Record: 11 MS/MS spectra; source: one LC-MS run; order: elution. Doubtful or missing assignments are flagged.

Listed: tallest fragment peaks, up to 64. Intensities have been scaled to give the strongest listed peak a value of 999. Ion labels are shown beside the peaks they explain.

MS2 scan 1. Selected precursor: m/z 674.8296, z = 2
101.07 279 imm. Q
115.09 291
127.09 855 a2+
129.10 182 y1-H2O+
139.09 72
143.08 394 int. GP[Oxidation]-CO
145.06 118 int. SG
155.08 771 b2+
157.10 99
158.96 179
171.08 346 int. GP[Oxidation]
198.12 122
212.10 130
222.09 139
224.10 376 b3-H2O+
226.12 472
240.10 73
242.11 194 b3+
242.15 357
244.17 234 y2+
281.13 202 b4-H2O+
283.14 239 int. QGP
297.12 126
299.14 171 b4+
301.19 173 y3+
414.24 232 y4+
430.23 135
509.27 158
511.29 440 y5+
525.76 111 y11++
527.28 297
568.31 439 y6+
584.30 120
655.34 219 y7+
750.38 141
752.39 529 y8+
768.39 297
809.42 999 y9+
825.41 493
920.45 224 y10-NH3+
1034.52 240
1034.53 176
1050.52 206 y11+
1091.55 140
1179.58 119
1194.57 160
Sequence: GPSGP[Oxidation]QGPSGPP[Oxidation]GPK
Probability: 70%
Other candidates: GPSGPQGP[Oxidation]SGPP[Oxidation]GPK (5%)

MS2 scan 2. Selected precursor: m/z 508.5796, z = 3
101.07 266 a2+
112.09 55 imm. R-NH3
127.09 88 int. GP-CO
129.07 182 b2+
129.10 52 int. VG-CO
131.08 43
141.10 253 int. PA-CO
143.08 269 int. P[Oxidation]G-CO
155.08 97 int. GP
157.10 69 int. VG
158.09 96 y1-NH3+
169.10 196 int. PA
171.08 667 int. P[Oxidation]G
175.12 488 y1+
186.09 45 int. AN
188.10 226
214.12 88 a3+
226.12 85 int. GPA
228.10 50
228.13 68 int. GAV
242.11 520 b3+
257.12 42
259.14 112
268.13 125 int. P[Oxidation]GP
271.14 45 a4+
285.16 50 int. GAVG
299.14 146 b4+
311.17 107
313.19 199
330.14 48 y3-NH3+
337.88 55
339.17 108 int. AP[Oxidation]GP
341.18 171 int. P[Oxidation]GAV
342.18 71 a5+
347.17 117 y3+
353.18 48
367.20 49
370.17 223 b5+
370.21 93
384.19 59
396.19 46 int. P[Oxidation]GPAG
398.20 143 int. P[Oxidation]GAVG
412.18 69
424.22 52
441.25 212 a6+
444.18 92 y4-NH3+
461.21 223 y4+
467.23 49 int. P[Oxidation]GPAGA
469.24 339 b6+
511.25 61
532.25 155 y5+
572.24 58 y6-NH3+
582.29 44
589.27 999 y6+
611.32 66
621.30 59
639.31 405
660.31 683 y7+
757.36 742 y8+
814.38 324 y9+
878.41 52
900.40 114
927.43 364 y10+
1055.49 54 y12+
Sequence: GAP[Oxidation]GAVGAP[Oxidation]GPAGANGDR
Probability: 70%

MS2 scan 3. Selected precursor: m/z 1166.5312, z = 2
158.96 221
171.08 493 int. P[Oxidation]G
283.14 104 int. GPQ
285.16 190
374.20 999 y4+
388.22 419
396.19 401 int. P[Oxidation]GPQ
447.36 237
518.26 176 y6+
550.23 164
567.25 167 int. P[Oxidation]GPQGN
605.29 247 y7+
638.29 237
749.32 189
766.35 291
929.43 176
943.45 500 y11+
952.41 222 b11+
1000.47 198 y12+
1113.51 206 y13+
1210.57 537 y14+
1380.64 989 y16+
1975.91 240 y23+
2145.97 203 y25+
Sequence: GEP[Oxidation]GPQGNAGAP[Oxidation]GPP[Oxidation]GPP[Oxidation]GASGSP[Oxidation]GGK
Probability: 35%

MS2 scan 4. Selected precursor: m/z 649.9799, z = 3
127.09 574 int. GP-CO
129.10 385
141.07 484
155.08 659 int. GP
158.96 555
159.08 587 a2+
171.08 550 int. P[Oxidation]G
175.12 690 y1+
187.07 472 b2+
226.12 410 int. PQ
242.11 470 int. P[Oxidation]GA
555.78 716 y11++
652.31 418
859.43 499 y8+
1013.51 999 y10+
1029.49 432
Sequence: GEP[Oxidation]GAAGPQGPPGPSGEEGKR
Probability: 35%

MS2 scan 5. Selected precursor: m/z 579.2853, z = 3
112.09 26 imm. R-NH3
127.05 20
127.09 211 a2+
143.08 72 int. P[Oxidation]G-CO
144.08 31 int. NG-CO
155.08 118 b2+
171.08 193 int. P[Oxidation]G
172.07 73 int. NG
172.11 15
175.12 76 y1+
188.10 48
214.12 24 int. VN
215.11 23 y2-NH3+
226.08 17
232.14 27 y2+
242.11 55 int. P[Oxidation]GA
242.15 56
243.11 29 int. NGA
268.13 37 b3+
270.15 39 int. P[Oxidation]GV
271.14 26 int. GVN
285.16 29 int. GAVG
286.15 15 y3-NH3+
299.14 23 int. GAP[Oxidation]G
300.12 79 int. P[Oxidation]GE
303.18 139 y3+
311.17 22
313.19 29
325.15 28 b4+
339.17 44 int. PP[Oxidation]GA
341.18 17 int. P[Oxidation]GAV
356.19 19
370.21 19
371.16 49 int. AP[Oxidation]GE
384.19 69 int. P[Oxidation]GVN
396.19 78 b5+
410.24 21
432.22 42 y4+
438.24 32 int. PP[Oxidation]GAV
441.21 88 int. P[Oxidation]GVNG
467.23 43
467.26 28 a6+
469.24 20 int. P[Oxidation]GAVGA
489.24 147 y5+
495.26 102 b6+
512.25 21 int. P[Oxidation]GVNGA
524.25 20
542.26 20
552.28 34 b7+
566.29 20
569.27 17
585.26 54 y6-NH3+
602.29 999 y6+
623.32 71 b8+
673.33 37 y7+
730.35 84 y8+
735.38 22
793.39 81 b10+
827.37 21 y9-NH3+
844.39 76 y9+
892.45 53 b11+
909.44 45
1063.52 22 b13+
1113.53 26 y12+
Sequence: GPP[Oxidation]GAVGAP[Oxidation]GVNGAP[Oxidation]GEAGR
Probability: 65%
Other candidates: GP[Oxidation]PGAVGAP[Oxidation]GVNGAP[Oxidation]GEAGR (10%)

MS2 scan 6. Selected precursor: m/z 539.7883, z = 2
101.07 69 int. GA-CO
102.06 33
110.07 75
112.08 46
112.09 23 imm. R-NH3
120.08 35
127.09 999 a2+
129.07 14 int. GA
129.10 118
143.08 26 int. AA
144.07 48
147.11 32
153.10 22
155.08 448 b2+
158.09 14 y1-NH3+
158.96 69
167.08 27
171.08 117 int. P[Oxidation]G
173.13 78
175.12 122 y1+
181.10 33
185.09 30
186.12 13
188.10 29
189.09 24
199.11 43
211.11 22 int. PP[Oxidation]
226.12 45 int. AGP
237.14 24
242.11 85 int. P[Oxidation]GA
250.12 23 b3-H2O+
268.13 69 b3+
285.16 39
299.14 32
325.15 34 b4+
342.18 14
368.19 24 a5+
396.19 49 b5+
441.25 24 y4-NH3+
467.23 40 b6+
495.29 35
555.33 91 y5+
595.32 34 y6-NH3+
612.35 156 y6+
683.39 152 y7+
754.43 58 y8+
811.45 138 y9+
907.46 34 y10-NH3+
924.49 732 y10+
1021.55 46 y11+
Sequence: GPP[Oxidation]GAAGPP[Oxidation]GLR
Probability: 75%

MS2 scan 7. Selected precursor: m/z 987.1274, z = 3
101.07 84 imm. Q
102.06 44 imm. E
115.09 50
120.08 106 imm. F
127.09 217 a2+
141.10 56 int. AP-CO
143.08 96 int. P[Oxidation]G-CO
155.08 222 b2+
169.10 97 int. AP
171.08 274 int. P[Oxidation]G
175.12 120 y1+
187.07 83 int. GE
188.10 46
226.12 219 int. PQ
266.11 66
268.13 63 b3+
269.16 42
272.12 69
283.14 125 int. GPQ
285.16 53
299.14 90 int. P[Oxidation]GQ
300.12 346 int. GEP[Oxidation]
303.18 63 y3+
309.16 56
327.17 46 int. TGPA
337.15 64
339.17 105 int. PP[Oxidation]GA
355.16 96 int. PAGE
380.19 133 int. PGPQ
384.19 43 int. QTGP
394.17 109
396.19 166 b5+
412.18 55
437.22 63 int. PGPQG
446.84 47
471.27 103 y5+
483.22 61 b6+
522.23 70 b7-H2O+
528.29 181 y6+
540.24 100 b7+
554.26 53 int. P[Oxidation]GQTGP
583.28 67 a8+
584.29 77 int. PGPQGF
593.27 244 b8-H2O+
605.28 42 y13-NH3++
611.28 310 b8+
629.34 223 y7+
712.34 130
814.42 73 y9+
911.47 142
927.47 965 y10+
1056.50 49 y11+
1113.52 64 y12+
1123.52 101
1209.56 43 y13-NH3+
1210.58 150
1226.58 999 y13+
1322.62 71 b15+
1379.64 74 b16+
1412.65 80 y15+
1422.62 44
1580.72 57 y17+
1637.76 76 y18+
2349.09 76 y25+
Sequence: GPP[Oxidation]GASGAPGPQGFQGPAGEP[Oxidation]GEP[Oxidation]GQTGPAGAR
Probability: 70%

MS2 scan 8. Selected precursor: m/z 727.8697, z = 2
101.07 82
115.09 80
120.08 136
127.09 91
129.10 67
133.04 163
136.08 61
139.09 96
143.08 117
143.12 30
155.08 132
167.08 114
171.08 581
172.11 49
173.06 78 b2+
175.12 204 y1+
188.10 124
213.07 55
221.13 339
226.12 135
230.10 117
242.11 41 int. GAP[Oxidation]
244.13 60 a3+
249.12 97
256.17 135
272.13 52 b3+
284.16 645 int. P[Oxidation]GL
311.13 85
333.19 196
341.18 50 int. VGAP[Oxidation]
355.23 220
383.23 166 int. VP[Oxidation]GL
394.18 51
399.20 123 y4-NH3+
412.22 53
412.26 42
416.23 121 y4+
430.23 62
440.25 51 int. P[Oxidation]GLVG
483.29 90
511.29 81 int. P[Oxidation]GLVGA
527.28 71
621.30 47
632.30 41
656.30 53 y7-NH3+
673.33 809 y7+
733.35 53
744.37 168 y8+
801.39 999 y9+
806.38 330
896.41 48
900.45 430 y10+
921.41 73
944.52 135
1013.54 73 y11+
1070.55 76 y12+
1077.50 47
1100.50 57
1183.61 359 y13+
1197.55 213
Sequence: DGVP[Oxidation]GLVGAP[Oxidation]GSP[Oxidation]GAR
Probability: 75%

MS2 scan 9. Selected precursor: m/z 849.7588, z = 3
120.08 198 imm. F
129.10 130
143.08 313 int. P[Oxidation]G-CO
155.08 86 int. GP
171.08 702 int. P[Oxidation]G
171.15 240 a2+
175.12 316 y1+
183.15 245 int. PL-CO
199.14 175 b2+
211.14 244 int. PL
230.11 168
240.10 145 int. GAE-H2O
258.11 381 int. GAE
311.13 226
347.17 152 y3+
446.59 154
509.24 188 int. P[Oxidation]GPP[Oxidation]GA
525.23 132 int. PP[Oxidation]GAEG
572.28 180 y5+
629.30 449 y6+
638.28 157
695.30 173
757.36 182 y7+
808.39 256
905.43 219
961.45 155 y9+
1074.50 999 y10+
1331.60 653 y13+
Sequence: VVPLP[Oxidation]GPP[Oxidation]GAEGLP[Oxidation]GSP[Oxidation]GFQGPQGDR
Probability: 30%

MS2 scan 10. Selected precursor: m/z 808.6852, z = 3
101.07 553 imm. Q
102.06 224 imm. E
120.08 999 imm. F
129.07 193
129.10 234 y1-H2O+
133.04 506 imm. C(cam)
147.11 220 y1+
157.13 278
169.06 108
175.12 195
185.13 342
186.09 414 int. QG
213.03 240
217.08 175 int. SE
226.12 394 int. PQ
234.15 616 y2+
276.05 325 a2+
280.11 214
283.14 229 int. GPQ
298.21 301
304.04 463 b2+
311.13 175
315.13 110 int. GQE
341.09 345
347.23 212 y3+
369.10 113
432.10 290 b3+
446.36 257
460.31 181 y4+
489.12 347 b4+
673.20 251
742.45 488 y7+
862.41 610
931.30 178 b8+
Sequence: C[Pyro-carbamidomethyl]C[Carbamidomethyl]QGQGQEVC[Carbamidomethyl]FSEEGPQLISK
Probability: 40%

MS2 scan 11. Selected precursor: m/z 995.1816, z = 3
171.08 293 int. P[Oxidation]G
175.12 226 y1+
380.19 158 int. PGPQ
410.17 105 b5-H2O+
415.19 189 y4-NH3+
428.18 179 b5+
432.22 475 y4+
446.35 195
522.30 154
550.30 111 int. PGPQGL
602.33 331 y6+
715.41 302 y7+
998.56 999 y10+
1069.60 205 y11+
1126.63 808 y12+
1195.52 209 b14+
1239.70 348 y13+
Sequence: GPSGEP[Oxidation]GTAGPP[Oxidation]GTPGPQGLLGAP[Oxidation]GILGLP[Oxidation]GSR
Probability: 30%

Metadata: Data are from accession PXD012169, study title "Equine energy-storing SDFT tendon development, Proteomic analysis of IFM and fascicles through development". Sample species: Equus caballus. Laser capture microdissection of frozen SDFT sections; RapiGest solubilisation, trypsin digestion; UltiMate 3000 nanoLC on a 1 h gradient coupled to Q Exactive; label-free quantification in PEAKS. Peptides were produced with trypsin as the protease. Note that the instrument was Q Exactive.